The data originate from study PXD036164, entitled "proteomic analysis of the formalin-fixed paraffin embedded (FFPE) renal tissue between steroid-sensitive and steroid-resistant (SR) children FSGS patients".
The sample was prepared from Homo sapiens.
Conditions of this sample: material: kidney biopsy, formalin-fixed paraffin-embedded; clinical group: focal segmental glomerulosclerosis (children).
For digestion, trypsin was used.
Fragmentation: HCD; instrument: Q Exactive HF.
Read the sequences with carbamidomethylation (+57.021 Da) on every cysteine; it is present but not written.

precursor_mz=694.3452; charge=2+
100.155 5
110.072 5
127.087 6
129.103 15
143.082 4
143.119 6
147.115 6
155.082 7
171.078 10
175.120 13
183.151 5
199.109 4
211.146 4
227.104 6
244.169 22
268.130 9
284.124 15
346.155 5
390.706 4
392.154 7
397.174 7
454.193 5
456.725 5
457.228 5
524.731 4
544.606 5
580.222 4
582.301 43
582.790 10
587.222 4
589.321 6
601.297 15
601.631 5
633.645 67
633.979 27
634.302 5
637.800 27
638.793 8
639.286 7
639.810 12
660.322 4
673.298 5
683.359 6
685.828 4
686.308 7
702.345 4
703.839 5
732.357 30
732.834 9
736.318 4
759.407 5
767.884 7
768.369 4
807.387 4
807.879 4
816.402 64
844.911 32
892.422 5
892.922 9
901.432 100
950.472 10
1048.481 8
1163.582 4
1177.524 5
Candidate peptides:
1. LPECEAVCGKPK - good, 90%
Mass error: +8.8 ppm
Matched intensity: 14%
Cleavages seen: 7 of 11
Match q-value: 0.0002
Precursor neutral mass: 1386.676 Da
Order not fixed by the main ion series: C4-E5, A6-V7, C8-K10
Marked peaks: 129.10 y1-H2O; 147.12 y1; 183.15 a2; 211.15 b2; 244.17 y2; 589.32 y5; 637.80 y11^2; 685.83 p-NH3^2; 759.41 y7; 1048.48 y9; 1177.52 y10